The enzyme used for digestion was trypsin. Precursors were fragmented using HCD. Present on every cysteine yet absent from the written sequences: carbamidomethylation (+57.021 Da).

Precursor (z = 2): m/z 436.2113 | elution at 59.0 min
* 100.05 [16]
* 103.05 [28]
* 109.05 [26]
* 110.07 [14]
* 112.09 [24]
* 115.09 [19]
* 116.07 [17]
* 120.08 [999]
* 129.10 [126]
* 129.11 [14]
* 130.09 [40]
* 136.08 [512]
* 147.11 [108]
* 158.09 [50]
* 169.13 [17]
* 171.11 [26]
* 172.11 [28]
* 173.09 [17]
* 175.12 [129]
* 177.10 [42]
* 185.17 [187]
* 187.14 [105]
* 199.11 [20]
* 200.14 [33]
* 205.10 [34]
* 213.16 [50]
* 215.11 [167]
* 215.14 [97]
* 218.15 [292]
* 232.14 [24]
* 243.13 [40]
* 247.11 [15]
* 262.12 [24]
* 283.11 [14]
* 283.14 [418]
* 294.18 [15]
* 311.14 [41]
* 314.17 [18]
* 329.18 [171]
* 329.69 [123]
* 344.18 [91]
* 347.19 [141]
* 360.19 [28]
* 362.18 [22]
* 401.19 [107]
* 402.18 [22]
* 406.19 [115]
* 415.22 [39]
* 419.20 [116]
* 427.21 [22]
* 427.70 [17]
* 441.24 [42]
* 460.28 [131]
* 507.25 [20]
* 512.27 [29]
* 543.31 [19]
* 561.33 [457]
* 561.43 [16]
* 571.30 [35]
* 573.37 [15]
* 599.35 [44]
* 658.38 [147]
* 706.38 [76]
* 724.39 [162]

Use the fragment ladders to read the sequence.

Precursor neutral mass is 870.408 Da (m/z 436.2113, charge state 2+).

We read the y series from the C-terminus, starting from water plus a proton (19.018):
y1 147.11: +128.09 = K
y2 218.15: +71.04 = A
y3 347.19: +129.04 = E
y4 460.28: +113.09 = L/I
y5 561.33: +101.05 = T
y6 724.39: +163.06 = Y
From the last y ion to the intact peptide (MH+): 147.03 = M(+15.99)

The peptide matched here is M[Oxidation]YTLEAK; its mass is calculated as 870.416 Da. The steps do not tell L from I, so the letters chosen there are not shown by the ladders.

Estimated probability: 90%
Annotation: imm. Y (136.08), y5+ (561.33), y2+ (218.15), y3-H2O+ (329.18), y6+ (724.39), y3+ (347.19), y4+ (460.28), y1-H2O+ (129.10), y1+ (147.11), int(TLE) (344.18), y6-H2O+ (706.38), y1-NH3+ (130.09), int(TLEA) (415.22), y2-H2O+ (200.14), prec-H2O++ (427.21), int(YTLE) (507.25), y5-H2O+ (543.31), int(LEA) (314.17), b2-CH4SO+ (247.11), a2+ (283.11)